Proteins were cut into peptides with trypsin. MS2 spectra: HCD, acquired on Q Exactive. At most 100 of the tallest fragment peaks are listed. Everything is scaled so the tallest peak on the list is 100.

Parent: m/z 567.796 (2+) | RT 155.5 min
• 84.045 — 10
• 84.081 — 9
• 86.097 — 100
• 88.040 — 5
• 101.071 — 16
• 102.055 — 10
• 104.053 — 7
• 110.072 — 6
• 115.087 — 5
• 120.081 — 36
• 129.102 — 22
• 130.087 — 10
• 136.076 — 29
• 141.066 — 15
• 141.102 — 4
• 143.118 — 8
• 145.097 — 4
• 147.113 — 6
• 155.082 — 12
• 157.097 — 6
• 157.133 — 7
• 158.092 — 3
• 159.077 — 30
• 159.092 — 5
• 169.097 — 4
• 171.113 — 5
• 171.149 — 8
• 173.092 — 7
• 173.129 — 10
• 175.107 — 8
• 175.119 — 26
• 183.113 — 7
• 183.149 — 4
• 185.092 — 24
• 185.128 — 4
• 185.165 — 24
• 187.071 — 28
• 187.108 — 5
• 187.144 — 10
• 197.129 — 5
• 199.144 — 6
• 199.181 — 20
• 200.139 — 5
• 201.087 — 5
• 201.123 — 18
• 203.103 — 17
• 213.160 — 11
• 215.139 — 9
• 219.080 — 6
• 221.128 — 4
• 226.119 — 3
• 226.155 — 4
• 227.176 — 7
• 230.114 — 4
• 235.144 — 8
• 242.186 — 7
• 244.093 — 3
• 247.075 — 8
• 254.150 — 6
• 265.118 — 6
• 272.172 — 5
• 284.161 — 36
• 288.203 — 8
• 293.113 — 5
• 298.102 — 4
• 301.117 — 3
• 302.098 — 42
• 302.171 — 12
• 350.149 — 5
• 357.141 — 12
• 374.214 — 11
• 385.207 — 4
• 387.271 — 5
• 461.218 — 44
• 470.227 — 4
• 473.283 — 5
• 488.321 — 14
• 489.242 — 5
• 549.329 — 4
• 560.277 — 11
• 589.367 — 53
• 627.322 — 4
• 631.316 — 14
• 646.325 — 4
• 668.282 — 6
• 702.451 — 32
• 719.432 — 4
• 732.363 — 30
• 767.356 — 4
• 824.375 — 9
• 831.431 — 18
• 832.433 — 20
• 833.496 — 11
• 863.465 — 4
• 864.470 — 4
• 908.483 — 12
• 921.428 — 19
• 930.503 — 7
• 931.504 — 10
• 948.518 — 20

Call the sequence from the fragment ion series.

Precursor: m/z 567.796; charge: 2+; neutral mass: 1133.577 Da.

From the C-terminus, the y series, with water plus one proton (19.018) as its origin:
y1 175.119: +156.101 = R
y2 288.203: +113.084 = L/I
y3 387.271: +99.068 = V
y4 488.321: +101.050 = T
y5 589.367: +101.046 = T
y6 702.451: +113.084 = L/I
y7 833.496: +131.045 = M
y8 948.518: +115.022 = D
Last y ion to MH+: 186.07 = perhaps W, or A + D, or E + G (order unknown)

Here is the b series, read from the N-terminus and starting from a proton (1.007):
b? 187.071: +186.064 = perhaps W, or A + D, or E + G (order unknown)
b? 302.098: +115.027 = D

So far the sequence reads [186.064]DMLTTVLR, with masses in place of the unread parts. I and L are not distinguished.

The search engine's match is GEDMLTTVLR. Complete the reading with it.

The gap of 186.064 is GE, calculated 186.064.
Calculated mass 1133.575 Da; observed 1133.577 Da.

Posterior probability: 0.99
Labelled peaks:
- 175.119: y1
- 288.203: y2
- 387.271: y3
- 488.321: y4
- 589.367: y5
- 702.451: y6
- 833.496: y7
- 948.518: y8
- 187.071: b2
- 302.098: b3
- 158.092: y1-NH3
- 930.503: y8-H2O
- 159.077: a2
- 284.161: internal TTV-H2O
- 302.171: internal TTV
- 84.045: E-H2O immonium
- 86.097: L/I immonium
- 88.040: D immonium
- 102.055: E immonium
- 104.053: M immonium